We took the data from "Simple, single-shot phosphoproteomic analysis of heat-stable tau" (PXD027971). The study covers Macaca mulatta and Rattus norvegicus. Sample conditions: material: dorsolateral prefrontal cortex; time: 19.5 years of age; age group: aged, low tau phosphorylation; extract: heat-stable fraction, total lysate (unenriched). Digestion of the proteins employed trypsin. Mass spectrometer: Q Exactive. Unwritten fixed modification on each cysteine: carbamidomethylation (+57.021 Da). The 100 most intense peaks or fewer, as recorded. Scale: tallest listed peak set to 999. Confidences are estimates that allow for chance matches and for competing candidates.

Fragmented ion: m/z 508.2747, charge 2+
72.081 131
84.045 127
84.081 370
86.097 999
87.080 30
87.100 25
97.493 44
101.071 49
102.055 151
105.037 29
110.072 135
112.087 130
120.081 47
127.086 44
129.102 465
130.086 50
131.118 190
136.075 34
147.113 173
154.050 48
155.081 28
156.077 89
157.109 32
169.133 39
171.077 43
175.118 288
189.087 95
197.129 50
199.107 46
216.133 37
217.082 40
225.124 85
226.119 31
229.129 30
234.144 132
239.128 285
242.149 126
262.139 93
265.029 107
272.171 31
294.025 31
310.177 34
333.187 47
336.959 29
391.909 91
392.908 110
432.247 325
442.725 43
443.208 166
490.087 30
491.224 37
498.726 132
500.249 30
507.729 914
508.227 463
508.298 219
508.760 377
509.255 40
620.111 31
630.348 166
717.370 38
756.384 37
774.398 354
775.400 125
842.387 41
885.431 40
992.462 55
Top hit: IQGSPTPTSK (confidence 99%)
Mods: none
Chemical formula: C43H74N12O16
Matched intensity: 42%
Organism: Macaca mulatta
Order not shown by the fragments: I1-Q2, P5-T6, P7-T8
Peaks accounted for: 84.045 Imm-Q-17; 84.081 Imm-K-17; 86.097 Imm-L/I; 87.100 Imm-L/I iso1; 101.071 Imm-Q; 129.102 y1-18; 130.086 y1-17; 147.113 y1; 216.133 y2-18; 225.124 b2-17; 234.144 y2; 242.149 b2; 432.247 y4; 442.725 y9-18(2+); 630.348 y6; 717.370 y7; 756.384 y8-18; 774.398 y8; 775.400 y8 iso1; 885.431 y9-17